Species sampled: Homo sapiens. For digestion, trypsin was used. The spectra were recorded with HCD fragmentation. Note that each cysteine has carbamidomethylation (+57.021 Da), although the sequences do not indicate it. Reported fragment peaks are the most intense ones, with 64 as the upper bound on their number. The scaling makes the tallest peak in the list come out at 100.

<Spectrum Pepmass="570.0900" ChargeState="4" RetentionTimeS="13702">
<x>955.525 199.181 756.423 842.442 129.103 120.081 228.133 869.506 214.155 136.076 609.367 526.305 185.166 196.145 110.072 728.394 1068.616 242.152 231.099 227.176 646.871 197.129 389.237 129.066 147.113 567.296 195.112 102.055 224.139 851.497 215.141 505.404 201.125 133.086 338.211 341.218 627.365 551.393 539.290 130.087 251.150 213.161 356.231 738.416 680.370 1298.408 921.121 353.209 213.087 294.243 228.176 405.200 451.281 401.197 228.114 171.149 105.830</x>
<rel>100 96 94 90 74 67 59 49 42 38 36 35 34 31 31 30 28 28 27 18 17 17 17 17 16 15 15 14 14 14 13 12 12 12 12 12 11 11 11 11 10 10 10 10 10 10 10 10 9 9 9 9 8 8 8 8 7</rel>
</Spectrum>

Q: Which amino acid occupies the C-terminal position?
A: Lysine, written K.

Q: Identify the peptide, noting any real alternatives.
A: KNIGLTELVQIIINTTHLEK - 0.90

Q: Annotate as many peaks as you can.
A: 955.525 = y8, 199.181 = int(II-CO), 756.423 = b7, 842.442 = y7, 129.103 = y1-H2O, 228.133 = int(NI), 869.506 = b8, 214.155 = int(QI-CO), 609.367 = b6-H2O, 526.305 = y4, 185.166 = int(LV-CO), 110.072 = imm(H), 728.394 = y6, 1068.616 = y9, 242.152 = int(QI), 231.099 = int(TE), 227.176 = int(II), 646.871 = y11-NH3 2+, 197.129 = int(LT-H2O), 389.237 = y3, 147.113 = y1, 102.055 = imm(E), 851.497 = b8-H2O, 215.141 = int(LT), 341.218 = int(LVQ), 130.087 = y1-NH3, 251.150 = int(HL), 213.161 = int(LV), 356.231 = b3, 738.416 = b7-H2O, 213.087 = int(TE-H2O)

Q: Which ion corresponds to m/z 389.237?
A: The peak at m/z 389.237 is assigned to y3, which represents the last 3 residues (LEK), charge 1+.